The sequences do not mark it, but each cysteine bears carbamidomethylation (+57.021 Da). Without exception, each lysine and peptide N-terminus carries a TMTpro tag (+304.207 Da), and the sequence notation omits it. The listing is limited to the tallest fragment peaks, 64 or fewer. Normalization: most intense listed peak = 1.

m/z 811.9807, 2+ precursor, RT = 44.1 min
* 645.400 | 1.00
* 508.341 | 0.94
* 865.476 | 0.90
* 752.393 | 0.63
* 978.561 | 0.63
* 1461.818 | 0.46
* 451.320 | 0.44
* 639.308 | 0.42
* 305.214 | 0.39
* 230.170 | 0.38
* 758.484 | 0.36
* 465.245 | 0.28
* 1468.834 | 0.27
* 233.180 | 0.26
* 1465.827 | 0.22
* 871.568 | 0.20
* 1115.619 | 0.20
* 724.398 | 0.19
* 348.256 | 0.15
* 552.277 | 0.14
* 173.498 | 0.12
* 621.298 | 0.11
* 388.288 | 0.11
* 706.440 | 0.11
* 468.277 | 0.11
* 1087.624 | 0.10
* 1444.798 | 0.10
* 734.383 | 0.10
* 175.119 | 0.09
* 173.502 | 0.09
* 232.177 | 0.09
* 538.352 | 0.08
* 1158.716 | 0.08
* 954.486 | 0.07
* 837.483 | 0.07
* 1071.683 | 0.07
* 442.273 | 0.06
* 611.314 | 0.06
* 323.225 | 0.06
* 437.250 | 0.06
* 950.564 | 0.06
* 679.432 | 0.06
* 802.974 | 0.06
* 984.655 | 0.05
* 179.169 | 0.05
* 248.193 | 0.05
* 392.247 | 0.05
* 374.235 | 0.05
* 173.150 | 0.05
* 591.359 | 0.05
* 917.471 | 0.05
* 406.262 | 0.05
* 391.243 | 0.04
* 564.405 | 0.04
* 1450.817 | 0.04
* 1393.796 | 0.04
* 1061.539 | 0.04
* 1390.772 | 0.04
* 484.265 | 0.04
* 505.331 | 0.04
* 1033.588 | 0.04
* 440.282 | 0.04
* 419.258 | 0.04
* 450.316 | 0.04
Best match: CSSILLHGK
Est. probability: 0.99
Calculated mass: 1621.9471 Da
Mass error: -0.2 ppm
Matched intensity: 67%
Backbone bonds with an ion: 8 of 8
Order not shown by the fragments: none
Labelled peaks:
* 645.400 | 1.00 <y3>
* 508.341 | 0.94 <y2>
* 865.476 | 0.90 <b5>
* 752.393 | 0.63 <b4>
* 978.561 | 0.63 <b6>
* 1461.818 | 0.46 <?>
* 451.320 | 0.44 <y1>
* 639.308 | 0.42 <b3>
* 305.214 | 0.39 <whole tag>
* 230.170 | 0.38 <?>
* 758.484 | 0.36 <y4>
* 465.245 | 0.28 <b1>
* 1468.834 | 0.27 <?>
* 233.180 | 0.26 <?>
* 1465.827 | 0.22 <?>
* 871.568 | 0.20 <y5>
* 1115.619 | 0.20 <b7>
* 724.398 | 0.19 <a4>
* 348.256 | 0.15 <?>
* 552.277 | 0.14 <b2>
* 173.498 | 0.12 <?>
* 621.298 | 0.11 <b3-H2O>
* 388.288 | 0.11 <?>
* 706.440 | 0.11 <?>
* 468.277 | 0.11 <?>
* 1087.624 | 0.10 <a7>
* 1444.798 | 0.10 <?>
* 734.383 | 0.10 <b4-H2O>
* 175.119 | 0.09 <?>
* 173.502 | 0.09 <?>
* 232.177 | 0.09 <?>
* 538.352 | 0.08 <?>
* 1158.716 | 0.08 <y8>
* 954.486 | 0.07 <?>
* 837.483 | 0.07 <a5>
* 1071.683 | 0.07 <y7>
* 442.273 | 0.06 <?>
* 611.314 | 0.06 <a3>
* 323.225 | 0.06 <?>
* 437.250 | 0.06 <a1>
* 950.564 | 0.06 <a6>
* 679.432 | 0.06 <?>
* 802.974 | 0.06 <precursor-H2O++>
* 984.655 | 0.05 <y6>
* 179.169 | 0.05 <?>
* 248.193 | 0.05 <?>
* 392.247 | 0.05 <?>
* 374.235 | 0.05 <?>
* 173.150 | 0.05 <?>
* 591.359 | 0.05 <?>
* 917.471 | 0.05 <?>
* 406.262 | 0.05 <?>
* 391.243 | 0.04 <?>
* 564.405 | 0.04 <?>
* 1450.817 | 0.04 <?>
* 1393.796 | 0.04 <?>
* 1061.539 | 0.04 <?>
* 1390.772 | 0.04 <?>
* 484.265 | 0.04 <?>
* 505.331 | 0.04 <?>
* 1033.588 | 0.04 <?>
* 440.282 | 0.04 <?>
* 419.258 | 0.04 <?>
* 450.316 | 0.04 <?>

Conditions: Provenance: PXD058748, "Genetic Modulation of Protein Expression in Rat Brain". The sample was taken from Rattus norvegicus. Conditions of this sample: material: whole brain. Enzymatic digestion was performed using trypsin. Which instrument and fragmentation? Orbitrap Fusion and HCD.